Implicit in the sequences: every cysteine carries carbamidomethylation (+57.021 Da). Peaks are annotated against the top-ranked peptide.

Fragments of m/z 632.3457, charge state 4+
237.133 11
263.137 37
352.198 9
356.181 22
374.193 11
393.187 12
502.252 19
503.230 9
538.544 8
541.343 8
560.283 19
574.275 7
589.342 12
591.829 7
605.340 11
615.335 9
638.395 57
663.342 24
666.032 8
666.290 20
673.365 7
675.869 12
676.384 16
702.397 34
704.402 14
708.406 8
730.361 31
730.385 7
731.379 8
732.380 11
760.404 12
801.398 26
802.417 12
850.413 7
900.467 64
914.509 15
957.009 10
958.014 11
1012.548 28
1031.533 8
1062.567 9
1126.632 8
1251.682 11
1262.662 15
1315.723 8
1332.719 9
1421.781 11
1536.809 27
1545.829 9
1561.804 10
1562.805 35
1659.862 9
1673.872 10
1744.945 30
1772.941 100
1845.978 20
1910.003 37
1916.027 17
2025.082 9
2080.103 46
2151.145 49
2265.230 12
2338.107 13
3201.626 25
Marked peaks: [(263.137, "y2 +PF"), (237.133, "b2 +HV"), (374.193, "b3 +H"), (502.252, "b4 +Q"), (615.335, "b5 +I"), (730.361, "b6 +D"), (801.398, "b7 +A"), (900.467, "b8 +V"), (1126.632, "b10 +LL"), (675.869, "b12²⁺ +SH"), (1562.805, "b14 +PD"), (1659.862, "b15 +P"), (1772.941, "b16 +L"), (1910.003, "b17 +H"), (2080.103, "b19 +LG"), (2151.145, "b20 +A"), (356.181, "b3-H2O"), (1332.719, "b12-H2O"), (1744.945, "a16"), (560.283, "PDPLH internal"), (589.342, "PLHLGA internal"), (673.365, "PDPLHL internal")]
Matches:
#1 HVHQIDAVLLSHPDPLHLGALPF (prob. 0.99)
Modified residues: none
Chemical formula: C118H180N32O30
Calculated mass: 2525.3543 Da
Precursor mass error: -0.2 ppm
Explained intensity: 51%
Cleavages seen: 16 of 22
Source protein: Cleavage and polyadenylation specificity factor subunit 2 (Cpsf2, O35218)
Location: 51-73
Measured neutral mass: 2525.354 Da
Order not shown by the fragments: H1-V2, S11-H12, P13-D14, L18-G19, P22-F23

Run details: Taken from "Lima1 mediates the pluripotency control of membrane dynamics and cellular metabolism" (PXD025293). Organism(s): Mus musculus. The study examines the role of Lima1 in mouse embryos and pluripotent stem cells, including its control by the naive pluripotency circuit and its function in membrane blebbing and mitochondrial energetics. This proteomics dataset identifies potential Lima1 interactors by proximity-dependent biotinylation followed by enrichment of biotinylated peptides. Recorded for this sample: treatment: proximity-dependent biotinylation of Lima1 interactors; extract: anti-biotin antibody enrichment of biotinylated peptides. The protease used was trypsin. Spectra from timsTOF Pro. Multiply charged fragments may be listed at their singly charged m/z, since the data were charge-deconvoluted.